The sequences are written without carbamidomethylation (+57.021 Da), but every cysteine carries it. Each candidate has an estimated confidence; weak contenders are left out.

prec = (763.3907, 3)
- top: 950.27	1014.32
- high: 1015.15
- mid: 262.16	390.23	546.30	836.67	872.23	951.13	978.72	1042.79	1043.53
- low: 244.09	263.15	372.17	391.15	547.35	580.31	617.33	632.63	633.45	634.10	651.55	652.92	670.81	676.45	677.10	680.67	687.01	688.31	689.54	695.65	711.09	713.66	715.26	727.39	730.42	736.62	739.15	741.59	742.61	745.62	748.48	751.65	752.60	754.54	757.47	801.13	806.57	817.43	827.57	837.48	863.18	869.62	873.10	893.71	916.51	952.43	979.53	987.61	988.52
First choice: TLARCSGIASAAAAAVEAARGAGW [almost certain]
Modified residues: only the fixed ones
Calculated mass: 2287.1491 Da
Matched intensity: 67%
Backbone bonds with an ion: 9 of 23
Protein: Nicotinate-nucleotide pyrophosphorylase [carboxylating] (QPRT, Q15274)
Protein's organism: Homo sapiens
Residues the ladder does not order: T1-A15
Fragment matches: 262.16 [y2] | 390.23 [y4] | 546.30 [y5] | 617.33 [y6] | 688.31 [y7] | 817.43 [y8] | 687.01 [b15++] | 736.62 [b16++] | 836.67 [b18++] | 872.23 [b19++] | 950.27 [b20++] | 978.72 [b21++] | 1014.32 [b22++] | 1042.79 [b23++] | 391.15 [y4 isotope] | 547.35 [y5 isotope]

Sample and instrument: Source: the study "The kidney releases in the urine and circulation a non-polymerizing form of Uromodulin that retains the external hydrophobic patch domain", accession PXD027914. Organism of origin: Homo sapiens. The sample: method: Orbitrap Fusion Lumos, chymotrypsin digest, CID. Proteolysis was carried out with chymotrypsin. Peptides were fragmented with CID. Low-resolution MS/MS; allow 0.5 m/z on fragment masses.